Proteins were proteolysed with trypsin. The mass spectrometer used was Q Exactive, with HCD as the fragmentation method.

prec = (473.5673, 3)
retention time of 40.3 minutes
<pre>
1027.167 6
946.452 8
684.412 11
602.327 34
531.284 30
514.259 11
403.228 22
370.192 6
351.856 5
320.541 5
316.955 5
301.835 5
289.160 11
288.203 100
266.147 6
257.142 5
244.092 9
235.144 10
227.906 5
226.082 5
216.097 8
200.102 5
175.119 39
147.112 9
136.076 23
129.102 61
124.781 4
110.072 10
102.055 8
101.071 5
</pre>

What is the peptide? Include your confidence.
NETKGESAAQDIR (very high, 99%)

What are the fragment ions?
101.071 = imm Q, 102.055 = imm E, 175.119 = y1, 200.102 = internal AQ, 216.097 = a2, 226.082 = b2-18, 244.092 = b2, 257.142 = y4-18^2+, 266.147 = y4^2+, 288.203 = y2, 403.228 = y3, 514.259 = y4-17, 531.284 = y4, 602.327 = y5, 946.452 = y9

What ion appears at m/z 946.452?
Assignment for m/z 946.452: y9, i.e. the last 9 residues (GESAAQDIR), charge 1+.